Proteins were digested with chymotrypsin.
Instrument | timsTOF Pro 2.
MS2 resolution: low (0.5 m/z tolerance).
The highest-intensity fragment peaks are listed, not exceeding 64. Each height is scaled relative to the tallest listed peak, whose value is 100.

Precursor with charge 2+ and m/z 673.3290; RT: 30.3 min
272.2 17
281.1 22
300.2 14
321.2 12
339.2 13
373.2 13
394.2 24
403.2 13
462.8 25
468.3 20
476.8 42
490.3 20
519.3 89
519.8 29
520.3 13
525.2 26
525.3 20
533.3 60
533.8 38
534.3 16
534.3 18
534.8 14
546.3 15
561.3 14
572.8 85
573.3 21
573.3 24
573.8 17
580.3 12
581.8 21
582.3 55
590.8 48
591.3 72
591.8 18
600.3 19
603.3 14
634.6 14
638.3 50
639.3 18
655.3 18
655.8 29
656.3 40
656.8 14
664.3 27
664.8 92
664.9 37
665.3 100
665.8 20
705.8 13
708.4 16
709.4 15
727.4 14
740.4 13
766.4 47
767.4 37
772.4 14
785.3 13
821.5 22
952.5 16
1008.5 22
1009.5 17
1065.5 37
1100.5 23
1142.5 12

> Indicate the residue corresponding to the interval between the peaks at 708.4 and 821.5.
Subtraction gives 113.1, which matches the residue mass of leucine or isoleucine (L/I) (113.1).

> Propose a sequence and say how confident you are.
SNHGEIKWIDF [99%]

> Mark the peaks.
281.1 -> y_2; 321.2 -> b_3-H2O; 339.2 -> b_3; 394.2 -> y_3; 476.8 -> b_8^2; 525.2 -> b_5; 533.3 -> b_9^2; 572.8 -> y_9^2; 580.3 -> y_4; 590.8 -> b_10^2; 638.3 -> b_6; 639.3 -> b_6 M+1; 664.3 -> parent-H2O^2; 708.4 -> y_5; 766.4 -> b_7; 821.5 -> y_6; 952.5 -> b_8; 1065.5 -> b_9

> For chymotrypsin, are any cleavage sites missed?
1, namely after W8.

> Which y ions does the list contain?
y2, y3, y4, y5, y6 and y9.

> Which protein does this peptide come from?
Lupus La protein (SSB, P05455), residues 254 to 264.